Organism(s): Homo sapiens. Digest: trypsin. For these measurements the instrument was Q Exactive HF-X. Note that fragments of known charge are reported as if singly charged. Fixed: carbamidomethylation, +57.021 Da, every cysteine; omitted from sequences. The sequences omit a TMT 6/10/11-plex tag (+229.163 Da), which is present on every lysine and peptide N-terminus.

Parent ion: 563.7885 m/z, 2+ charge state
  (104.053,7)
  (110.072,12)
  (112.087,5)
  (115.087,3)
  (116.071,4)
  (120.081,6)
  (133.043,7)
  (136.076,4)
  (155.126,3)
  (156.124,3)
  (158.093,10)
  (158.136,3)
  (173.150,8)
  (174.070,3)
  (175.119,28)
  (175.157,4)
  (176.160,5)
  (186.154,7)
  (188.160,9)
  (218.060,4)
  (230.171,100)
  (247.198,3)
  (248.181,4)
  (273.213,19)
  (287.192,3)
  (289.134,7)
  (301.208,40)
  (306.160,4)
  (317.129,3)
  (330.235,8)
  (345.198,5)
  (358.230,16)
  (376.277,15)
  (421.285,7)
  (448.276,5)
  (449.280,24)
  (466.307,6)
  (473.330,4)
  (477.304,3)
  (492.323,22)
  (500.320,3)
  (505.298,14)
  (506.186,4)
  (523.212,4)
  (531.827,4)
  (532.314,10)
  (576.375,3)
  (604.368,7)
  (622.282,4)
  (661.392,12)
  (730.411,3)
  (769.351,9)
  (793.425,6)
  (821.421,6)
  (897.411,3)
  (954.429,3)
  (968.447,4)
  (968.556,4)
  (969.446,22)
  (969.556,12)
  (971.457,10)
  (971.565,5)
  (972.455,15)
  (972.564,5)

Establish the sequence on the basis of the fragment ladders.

The precursor has m/z 563.7885 and charge 2+, which gives a neutral mass of 1125.562 Da.

From the C-terminus, the y series, with water plus one proton (19.018) as its origin:
y1 175.119: +156.101 = R
y2 306.160: +131.041 = M
y4 523.212: +217.052 = a gap (could be C(+57.02) + G, in either order)
y5 622.282: +99.070 = V
y6 769.351: +147.069 = F
Final y -> MH+: 357.22 = Q with the terminal +229.16

b-ion ladder, read starting at the N-terminus, from a single proton (1.007):
b1 358.230: +357.223 = Q with the terminal +229.16
b2 505.298: +147.068 = F
b3 604.368: +99.070 = V
b4 661.392: +57.024 = G
b5 821.421: +160.029 = C(+57.02)
The whole peptide (MH+ - H2O) lies 287.14 above the last b ion, matching a gap (could be M + R, or T + W, in either order)

Calculated mass 1125.563 Da; matched peptide QFVGCMR.

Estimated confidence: almost certain, 98%
Annotation: y1 +R at 175.119 | y2 +M at 306.160 | y4 +GC at 523.212 | y5 +V at 622.282 | y6 +F at 769.351 | b1 +Q at 358.230 | b2 +F at 505.298 | b3 +V at 604.368 | b4 +G at 661.392 | b5 +C at 821.421 | y1-NH3 at 158.093 | y2-NH3 at 289.134 | y4-NH3 at 506.186 | a1 at 330.235 | a2 at 477.304 | a3 at 576.375 | a5 at 793.425 | internal-VGC at 317.129 | imm M at 104.053 | imm R-NH3 at 112.087 | imm F at 120.081 | imm C(cam) at 133.043 | intact tag at 230.171